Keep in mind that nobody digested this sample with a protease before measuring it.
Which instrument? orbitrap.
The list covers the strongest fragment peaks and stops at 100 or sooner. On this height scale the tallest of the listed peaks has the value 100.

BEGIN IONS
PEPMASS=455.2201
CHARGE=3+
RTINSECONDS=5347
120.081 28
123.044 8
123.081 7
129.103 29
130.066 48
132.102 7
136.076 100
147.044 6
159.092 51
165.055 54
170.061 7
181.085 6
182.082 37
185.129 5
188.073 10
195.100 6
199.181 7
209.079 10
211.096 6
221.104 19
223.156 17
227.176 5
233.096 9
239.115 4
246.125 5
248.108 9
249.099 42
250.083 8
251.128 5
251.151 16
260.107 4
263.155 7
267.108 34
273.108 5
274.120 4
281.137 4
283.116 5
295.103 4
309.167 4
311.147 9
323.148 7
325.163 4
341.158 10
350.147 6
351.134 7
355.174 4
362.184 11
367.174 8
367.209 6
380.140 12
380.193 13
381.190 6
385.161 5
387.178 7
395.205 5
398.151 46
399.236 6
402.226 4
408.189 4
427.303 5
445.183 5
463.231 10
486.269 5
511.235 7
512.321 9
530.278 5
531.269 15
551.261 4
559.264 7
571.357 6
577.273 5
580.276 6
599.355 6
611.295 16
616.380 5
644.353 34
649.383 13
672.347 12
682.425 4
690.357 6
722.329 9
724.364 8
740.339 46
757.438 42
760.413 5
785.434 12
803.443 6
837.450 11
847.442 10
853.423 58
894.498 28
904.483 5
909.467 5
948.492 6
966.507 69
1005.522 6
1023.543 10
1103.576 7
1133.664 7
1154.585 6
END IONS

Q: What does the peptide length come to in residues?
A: 10 residues in total.

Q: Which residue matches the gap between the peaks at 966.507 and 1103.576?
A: The residue mass of histidine (H) is 137.059, which matches the gap of 137.069.

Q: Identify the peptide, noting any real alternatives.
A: MEHLLERSWY, firm, 99%

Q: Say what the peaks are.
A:
136.076	immonium Y
159.092	immonium W
182.082	y1
233.096	a2
362.184	internal EHL-H2O
380.140	b3-H2O
380.193	internal EHL
398.151	b3
399.236	internal LER
486.269	internal LERS
511.235	b4
512.321	internal LLER
559.264	internal ERSW
611.295	y4
722.329	y5-H2O
740.339	y5
853.423	y6
909.467	b7
948.492	y7-H2O
966.507	y7
1103.576	y8